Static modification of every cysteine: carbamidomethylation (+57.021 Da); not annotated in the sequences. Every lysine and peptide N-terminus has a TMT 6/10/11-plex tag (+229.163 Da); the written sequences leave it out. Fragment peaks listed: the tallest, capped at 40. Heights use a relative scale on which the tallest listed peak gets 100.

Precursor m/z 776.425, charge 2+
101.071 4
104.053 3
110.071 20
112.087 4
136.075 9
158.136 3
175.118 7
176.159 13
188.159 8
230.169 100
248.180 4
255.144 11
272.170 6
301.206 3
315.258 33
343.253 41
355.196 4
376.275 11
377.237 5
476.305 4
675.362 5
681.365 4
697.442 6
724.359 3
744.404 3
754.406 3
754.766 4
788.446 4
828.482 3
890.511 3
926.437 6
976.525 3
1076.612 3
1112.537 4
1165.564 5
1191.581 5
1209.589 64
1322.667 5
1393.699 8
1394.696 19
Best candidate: LPSVAMSTTYPR (near certain)
Molecular formula: C66[13C]4H115N16[15N]O20S
Share of listed intensity explained: 68%
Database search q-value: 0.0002
Protein match: UBX domain-containing protein 4 (NEMVEDRAFT_v1g100873, A7S1H1)
Residues: 328-339
Taxon: Nematostella vectensis
Residues the ladder does not order: S3-V4, S7-Y10
Annotation: y1+ at 175.12 | y2+ at 272.17 | y6+ at 724.36 | y8+ at 926.44 | y10+ at 1112.54 | y11+ at 1209.59 | b1+ at 343.25 | b5+ at 697.44 | b6+ at 828.48 | y2-NH3+ at 255.14 | y11-H2O+ at 1191.58 | a1+ at 315.26 | int(PSVA) at 355.20 | immonium M at 104.05 | immonium R-NH3 at 112.09 | immonium Y at 136.08 | intact tag at 230.17

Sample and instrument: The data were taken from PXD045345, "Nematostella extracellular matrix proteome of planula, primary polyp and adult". The specimen is from Nematostella vectensis. Recorded for this sample: material: decellularized mesoglea (extracellular matrix). The protease here was trypsin. MS used: Q Exactive.